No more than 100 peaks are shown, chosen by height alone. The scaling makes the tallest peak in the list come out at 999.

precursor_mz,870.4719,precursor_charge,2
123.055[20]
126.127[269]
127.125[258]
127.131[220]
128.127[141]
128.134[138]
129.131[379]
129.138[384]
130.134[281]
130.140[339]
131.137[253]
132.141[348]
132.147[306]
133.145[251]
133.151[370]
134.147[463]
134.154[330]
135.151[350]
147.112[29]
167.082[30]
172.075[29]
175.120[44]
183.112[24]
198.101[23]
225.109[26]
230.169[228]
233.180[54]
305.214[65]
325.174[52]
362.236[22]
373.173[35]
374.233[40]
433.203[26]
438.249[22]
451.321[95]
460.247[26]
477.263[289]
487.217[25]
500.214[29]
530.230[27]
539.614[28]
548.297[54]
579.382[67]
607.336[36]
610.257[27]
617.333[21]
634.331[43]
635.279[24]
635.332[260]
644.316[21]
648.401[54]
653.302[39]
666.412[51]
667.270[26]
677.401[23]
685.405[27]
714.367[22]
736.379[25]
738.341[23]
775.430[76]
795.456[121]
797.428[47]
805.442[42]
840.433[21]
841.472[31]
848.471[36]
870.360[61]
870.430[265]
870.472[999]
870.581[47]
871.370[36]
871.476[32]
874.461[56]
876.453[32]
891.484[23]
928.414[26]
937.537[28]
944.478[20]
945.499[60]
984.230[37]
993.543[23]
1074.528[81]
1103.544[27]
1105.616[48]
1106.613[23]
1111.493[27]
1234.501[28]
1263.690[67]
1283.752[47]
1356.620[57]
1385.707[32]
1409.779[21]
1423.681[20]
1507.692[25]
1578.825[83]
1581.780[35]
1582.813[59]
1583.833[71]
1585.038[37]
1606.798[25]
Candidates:
  [+304.2071]-GDASPAAAESGAK[+304.2071]: 99%
Modified residues: a TMTpro tag on the N-terminus and a TMTpro tag on K13
Molecular formula: C61[13C]14H124N16[15N]4O26
Intensity explained: 74%
Cleavages seen: 10 of 12
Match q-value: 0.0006
Protein: Myristoylated alanine-rich C-kinase substrate (MARCKS, P29966)
Protein positions: 43-55
Neutral mass: 1738.929 Da
Peptide ends: one end was not made by the enzyme
Assigned peaks: 126.127: reporter; 127.125: reporter; 127.131: reporter; 128.127: reporter; 128.134: reporter; 129.131: reporter; 129.138: reporter; 130.134: reporter; 130.140: reporter; 131.137: reporter; 132.141: reporter; 132.147: reporter; 133.145: reporter; 133.151: reporter; 134.147: reporter; 134.154: reporter; 135.151: reporter; 305.214: whole tag; 362.236: b1+; 451.321: y1+; 477.263: b2+; 548.297: b3+; 579.382: y3+; 607.336: a4+; 635.332: b4+; 648.401: y4-H2O+; 666.412: y4+; 795.456: y5+; 870.472: precursor++; 874.461: b7+; 937.537: y7+; 945.499: b8+; 1105.616: y9+; 1106.613: y9+ isotope; 1263.690: y11+

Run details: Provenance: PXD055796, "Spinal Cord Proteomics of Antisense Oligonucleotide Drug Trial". The sample was taken from Homo sapiens. Sample conditions: run type: fraction series; material: spinal cord tissue; extract: high-pH reversed-phase peptide fraction; fraction: 54. The sample was digested using trypsin. Fragment spectra were generated by HCD and measured on Orbitrap Astral.